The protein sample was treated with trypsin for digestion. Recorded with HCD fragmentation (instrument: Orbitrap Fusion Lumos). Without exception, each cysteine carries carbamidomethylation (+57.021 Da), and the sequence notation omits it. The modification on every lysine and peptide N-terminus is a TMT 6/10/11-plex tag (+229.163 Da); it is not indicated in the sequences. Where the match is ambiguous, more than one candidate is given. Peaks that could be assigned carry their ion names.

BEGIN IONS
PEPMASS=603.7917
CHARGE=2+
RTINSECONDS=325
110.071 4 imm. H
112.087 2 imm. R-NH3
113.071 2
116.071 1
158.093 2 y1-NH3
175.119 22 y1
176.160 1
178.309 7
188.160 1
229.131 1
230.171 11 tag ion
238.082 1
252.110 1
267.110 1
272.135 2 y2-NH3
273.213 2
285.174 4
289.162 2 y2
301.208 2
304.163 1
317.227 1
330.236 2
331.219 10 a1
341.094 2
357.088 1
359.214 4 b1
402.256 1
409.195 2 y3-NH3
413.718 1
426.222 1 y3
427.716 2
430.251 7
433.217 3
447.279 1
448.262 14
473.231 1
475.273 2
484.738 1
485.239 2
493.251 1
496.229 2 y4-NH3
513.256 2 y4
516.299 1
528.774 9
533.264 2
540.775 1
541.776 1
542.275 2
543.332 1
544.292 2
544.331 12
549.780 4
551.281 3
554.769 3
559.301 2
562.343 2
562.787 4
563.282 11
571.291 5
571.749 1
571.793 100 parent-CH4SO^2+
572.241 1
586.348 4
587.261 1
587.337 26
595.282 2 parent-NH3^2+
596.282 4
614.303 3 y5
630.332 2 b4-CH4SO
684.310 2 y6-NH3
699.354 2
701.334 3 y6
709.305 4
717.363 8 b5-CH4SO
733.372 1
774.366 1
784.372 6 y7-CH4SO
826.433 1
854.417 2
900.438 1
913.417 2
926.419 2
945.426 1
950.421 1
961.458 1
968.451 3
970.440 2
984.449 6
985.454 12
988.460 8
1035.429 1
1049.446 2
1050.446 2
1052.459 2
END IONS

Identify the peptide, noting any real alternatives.
EM[+15.9949]STSHNR, probability 0.99

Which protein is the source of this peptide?
Ubiquitin-conjugating enzyme E2 variant 1D (UEV1D, Q9SVD7), residues 128 to 135; the same sequence is also encoded elsewhere (other genes: 2).